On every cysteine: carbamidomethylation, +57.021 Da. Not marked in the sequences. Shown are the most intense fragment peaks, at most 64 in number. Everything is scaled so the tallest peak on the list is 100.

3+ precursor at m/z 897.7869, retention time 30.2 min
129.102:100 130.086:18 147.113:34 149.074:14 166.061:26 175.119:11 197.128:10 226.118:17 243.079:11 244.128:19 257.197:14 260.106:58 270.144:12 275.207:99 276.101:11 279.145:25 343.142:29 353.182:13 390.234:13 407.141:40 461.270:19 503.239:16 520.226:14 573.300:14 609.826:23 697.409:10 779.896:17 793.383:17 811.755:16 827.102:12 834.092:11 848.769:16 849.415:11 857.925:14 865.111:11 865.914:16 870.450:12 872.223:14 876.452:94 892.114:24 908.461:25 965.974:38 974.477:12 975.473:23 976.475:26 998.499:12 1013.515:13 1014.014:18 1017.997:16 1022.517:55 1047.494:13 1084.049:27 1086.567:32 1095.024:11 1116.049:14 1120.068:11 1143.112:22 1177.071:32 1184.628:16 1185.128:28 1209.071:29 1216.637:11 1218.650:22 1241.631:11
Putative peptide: MQM[+15.9949]LKLDKENAIDRAEQAEADKK
Assignment confidence: uncertain
Next best: MQM[+15.9949]LKLDKENALDRAEQAEADKK - uncertain
I/L variants: identical fragment masses.
Observed mass: 2690.339 Da
Ions assigned, taking the likeliest candidate: {"129.102": "y1-H2O+", "275.207": "y2+", "876.452": "prec-CH4SO+++", "260.106": "b2+", "1022.517": "y18++", "407.141": "b3+", "965.974": "y17++", "147.113": "y1+", "1086.567": "y19++", "1209.071": "b21++", "343.142": "b3-CH4SO+", "1185.128": "y21-CH4SO++ 13C", "908.461": "y16++", "892.114": "prec-NH3+++", "1143.112": "y20++", "244.128": "DK internal", "461.270": "y4+", "1014.014": "y18-NH3++", "130.086": "y1-NH3+", "779.896": "y14++", "1184.628": "y21-CH4SO++", "1116.049": "b19++", "520.226": "b4+", "573.300": "y10++", "257.197": "y2-H2O+", "390.234": "y3+", "1013.515": "y18-H2O++", "1216.637": "y21++", "276.101": "QM[+15.9949] internal", "243.079": "b2-NH3+", "697.409": "b6-CH4SO+"}

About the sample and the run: Species sampled: Homo sapiens. The sample: clinical group: histologically normal; time: fetal; material: heart; extract: basic reversed-phase peptide fractionation; method: basic reversed-phase fractionation, LTQ Orbitrap Elite; fraction: 15. Proteins were proteolysed with trypsin. Spectra were acquired by HCD fragmentation.